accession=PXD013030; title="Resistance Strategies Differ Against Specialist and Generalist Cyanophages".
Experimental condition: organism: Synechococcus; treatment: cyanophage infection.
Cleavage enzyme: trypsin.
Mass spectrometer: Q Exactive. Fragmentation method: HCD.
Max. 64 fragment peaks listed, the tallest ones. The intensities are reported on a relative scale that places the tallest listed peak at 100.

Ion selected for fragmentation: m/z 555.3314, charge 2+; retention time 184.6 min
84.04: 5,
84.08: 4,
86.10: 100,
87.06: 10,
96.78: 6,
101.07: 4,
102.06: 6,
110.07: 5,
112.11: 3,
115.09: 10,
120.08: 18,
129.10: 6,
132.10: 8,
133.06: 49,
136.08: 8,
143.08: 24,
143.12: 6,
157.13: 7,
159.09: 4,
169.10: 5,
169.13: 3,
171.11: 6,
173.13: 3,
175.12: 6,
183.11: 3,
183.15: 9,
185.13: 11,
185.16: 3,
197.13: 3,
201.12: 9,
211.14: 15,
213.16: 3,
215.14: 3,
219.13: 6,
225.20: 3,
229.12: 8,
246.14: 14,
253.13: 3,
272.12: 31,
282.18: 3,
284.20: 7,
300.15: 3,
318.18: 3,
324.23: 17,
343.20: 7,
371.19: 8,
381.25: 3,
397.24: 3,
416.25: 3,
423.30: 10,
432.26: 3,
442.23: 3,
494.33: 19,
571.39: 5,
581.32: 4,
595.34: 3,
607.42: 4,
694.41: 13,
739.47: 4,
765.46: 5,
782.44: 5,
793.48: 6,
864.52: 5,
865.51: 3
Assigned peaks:
y1 133.06
y2 246.14
y4 416.25
y7 739.47
b2 143.08
b3 272.12
b4 371.19
b6 581.32
b7 694.41
b8 793.48
b9 864.52
y2-NH3 229.12
y3-NH3 300.15
a2 115.09
a4 343.20
internal-VA-CO 143.12
internal-AI-CO 157.13
internal-VP-CO 169.13
internal-VA 171.11
internal-PL-CO 183.15
internal-AI 185.13
internal-IV-CO 185.16
internal-VP 197.13
internal-PL 211.14
internal-IV 213.16
internal-IVA 284.20
internal-PLI 324.23
internal-VPLI 423.30
internal-PLIVA 494.33
internal-PLIVAI 607.42
E-H2O immonium 84.04
L/I immonium 86.10
N immonium 87.06
E immonium 102.06
Putative peptide: AAEVPLIVAIN (confidence 98%)
Mods: none
Molecular formula: C51H88N12O15
Theoretical neutral mass: 1108.6492 Da
Matched intensity: 75%
Backbone bonds with an ion: 8 of 10
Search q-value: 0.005
Order not fixed by the main ion series: P5-L6